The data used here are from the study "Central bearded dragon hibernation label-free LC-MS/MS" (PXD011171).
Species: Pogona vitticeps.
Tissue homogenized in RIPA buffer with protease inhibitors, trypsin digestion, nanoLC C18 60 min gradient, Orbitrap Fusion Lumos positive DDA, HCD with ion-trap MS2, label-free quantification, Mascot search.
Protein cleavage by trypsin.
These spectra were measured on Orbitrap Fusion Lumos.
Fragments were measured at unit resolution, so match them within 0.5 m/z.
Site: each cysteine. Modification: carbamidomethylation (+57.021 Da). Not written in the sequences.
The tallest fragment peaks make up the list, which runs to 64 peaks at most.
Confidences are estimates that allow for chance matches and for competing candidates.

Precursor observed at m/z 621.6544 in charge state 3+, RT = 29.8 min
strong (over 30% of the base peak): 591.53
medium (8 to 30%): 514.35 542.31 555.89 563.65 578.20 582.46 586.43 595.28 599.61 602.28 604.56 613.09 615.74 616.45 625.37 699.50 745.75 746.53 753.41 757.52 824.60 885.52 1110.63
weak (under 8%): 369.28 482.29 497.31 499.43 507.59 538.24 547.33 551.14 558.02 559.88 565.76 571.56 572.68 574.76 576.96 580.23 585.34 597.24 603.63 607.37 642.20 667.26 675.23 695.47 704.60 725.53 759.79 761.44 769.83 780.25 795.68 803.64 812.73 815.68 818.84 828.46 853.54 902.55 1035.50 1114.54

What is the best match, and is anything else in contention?
RPDQQQPQGEGKPIER [0.99]

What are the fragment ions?
514.35 -> y4+; 699.50 -> y6+; 828.46 -> y7+; 885.52 -> y8+; 1110.63 -> y10+; 555.89 -> y10++; 369.28 -> b3+; 625.37 -> b5+; 753.41 -> b6+; 1035.50 -> b9+; 607.37 -> b5-H2O+; 602.28 -> b11-H2O++; 615.74 -> prec-H2O+++